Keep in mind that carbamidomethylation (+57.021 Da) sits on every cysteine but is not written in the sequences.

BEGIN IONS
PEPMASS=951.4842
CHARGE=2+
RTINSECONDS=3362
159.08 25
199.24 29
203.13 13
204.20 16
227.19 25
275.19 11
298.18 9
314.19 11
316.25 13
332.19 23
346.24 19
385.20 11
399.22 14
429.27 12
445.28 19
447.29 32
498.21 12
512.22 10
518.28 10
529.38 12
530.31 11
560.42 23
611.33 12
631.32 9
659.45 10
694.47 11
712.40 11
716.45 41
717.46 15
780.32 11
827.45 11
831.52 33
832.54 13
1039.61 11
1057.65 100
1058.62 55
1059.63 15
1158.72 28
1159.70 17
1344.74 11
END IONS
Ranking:
- LLSDEWTPEN(deam)GVLTAAGK	high
Mods: deamidation on N10; Error: +6.3 ppm; Bonds covered: 14 of 17; Neutral mass: 1900.954 Da; Stretches of unproven order: P8-E9, G17-K18
Assigned peaks: 159.08 -> immonium W, 199.24 -> a2, 204.20 -> y2, 227.19 -> b2, 275.19 -> y3, 314.19 -> b3, 346.24 -> y4, 429.27 -> b4, 447.29 -> y5, 529.38 -> y11++, 560.42 -> y6, 659.45 -> y7, 716.45 -> y8, 717.46 -> y8 M+1, 827.45 -> b7-H2O, 831.52 -> y9, 832.54 -> y9 M+1, 1039.61 -> y11-H2O, 1057.65 -> y11, 1058.62 -> y11 M+1, 1158.72 -> y12, 1159.70 -> y12 M+1, 1344.74 -> y13

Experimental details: The sample was prepared from Trypanosoma brucei. Experimental condition: strain: procyclic form 29-13; material: mitochondrial extract; extract: streptavidin pulldown of biotinylated proteins; genotype: parental (no TurboID). Proteolysis: trypsin. Spectra were recorded on Orbitrap Fusion Lumos using HCD fragmentation. Fragments were measured at unit resolution, so match them within 0.5 m/z.